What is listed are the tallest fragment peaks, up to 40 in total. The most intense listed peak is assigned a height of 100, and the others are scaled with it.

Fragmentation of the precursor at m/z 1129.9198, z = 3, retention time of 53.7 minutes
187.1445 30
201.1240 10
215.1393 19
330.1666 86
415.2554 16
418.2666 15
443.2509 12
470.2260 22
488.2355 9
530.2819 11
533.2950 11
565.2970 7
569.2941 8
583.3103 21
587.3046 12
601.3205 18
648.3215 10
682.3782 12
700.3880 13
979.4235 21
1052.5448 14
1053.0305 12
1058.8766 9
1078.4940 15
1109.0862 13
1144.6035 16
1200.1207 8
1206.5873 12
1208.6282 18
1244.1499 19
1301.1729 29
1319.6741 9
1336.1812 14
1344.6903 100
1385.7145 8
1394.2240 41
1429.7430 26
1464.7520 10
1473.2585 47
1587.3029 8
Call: TLDISAVSNAQAIADEVEKILKVSEDDDTAVK
Confidence in the match: very strong
Next best: none in contention
Modified residues: none; Molecular formula: C144H243N37O56; Calculated monoisotopic mass: 3386.7304 Da; Precursor mass error: +2.1 ppm; Explained intensity: 90%; Backbone bonds with an ion: 19 of 31; From protein: Methyl-coenzyme M reductase subunit beta (mcrB, Q6LWZ9); Protein's organism: Methanococcus maripaludis; Order not shown by the fragments: T1-L2, A14-I20, S24-D26, T29-K32
Labelled peaks: 418.2666: y4+; 533.2950: y5+; 648.3215: y6+; 979.4235: y9+; 1078.4940: y10+; 1206.5873: y11+; 1319.6741: y12+; 1052.5448: y19++; 1109.0862: y20++; 1144.6035: y21++; 1208.6282: y22++; 1244.1499: y23++; 1301.1729: y24++; 1344.6903: y25++; 1394.2240: y26++; 1429.7430: y27++; 1473.2585: y28++; 1587.3029: y30++; 215.1393: b2+; 330.1666: b3+; 443.2509: b4+; 530.2819: b5+; 601.3205: b6+; 700.3880: b7+; 201.1240: y4-NH3++; 1200.1207: y22-NH3++; 1336.1812: y25-NH3++; 1385.7145: y26-NH3++; 1464.7520: y28-NH3++; 583.3103: b6-H2O+; 682.3782: b7-H2O+; 187.1445: a2+; 415.2554: a4+

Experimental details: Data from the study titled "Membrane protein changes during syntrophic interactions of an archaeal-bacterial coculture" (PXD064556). The study covers Nitratidesulfovibrio vulgaris str. Hildenborough and Methanococcus maripaludis S2. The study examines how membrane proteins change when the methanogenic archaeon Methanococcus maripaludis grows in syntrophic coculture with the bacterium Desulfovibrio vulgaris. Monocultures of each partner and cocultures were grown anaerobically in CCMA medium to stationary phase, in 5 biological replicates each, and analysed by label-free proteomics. Conditions of this sample: treatment: monoculture; material: whole cells; medium: CCMA medium, anaerobic, 37 °C; time: stationary phase. The peptides result from digestion with trypsin. Spectra were recorded on Orbitrap Exploris 480 using HCD fragmentation.